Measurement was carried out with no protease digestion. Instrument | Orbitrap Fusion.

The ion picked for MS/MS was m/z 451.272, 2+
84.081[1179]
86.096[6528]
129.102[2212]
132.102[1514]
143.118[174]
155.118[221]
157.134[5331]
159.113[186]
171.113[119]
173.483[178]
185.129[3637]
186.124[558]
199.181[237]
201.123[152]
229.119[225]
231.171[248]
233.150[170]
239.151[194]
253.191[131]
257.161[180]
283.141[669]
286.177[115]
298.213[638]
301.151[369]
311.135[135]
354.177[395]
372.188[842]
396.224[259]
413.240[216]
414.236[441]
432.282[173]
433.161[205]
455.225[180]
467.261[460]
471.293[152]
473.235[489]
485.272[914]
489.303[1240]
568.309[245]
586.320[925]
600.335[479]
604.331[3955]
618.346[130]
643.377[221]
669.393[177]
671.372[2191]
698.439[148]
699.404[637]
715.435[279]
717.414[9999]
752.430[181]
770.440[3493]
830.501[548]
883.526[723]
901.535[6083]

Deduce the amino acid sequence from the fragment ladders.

The precursor's neutral mass is 900.529 Da, given m/z 451.272 and charge 2+.

y ladder (C-terminus first), start = water + proton (19.018):
y1 132.102: +113.084 = L/I
y2 233.150: +101.048 = T
y4 432.282: +199.132 = a gap, perhaps A + K
y5 489.303: +57.021 = G
y6 604.331: +115.028 = D
y7 717.414: +113.083 = L/I
y8 830.501: +113.087 = L/I
Beyond the last y ion, up to the whole peptide (MH+): 71.04 = A

b ladder as read from the N-terminus, with a proton (1.007) as the base:
b2 185.129: +184.122 = a gap, perhaps A + L/I
b3 298.213: +113.084 = L/I
b4 413.240: +115.027 = D
b(n) 669.393: +256.153 = a gap, perhaps K + Q
b(n) 770.440: +101.047 = T
Difference between MH+ less water and the last b ion: 113.09 = L/I

What the steps support is ALLDG(199.132 Da)TL; they leave the rest open. Leu and Ile weigh the same, so both are written L.

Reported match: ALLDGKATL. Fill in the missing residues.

- KA: calculated 199.132, observed 199.132
Calculated mass 900.528 Da; observed 900.529 Da.

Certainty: high
Peak assignments: 84.081 imm(K-17); 86.096 imm(L/I); 132.102 y1; 157.134 a2; 185.129 b2; 186.124 int. GK; 201.123 int. LD-28; 229.119 int. LD; 233.150 y2; 257.161 int. GKA; 286.177 y3-18; 298.213 b3; 301.151 int. DGK; 372.188 int. DGKA; 413.240 b4; 414.236 int. LDGK; 432.282 y4; 471.293 y5-18; 489.303 y5; 586.320 y6-18; 604.331 y6; 669.393 b7; 699.404 y7-18; 717.414 y7; 752.430 b8-18; 770.440 b8; 830.501 y8; 901.535 precursor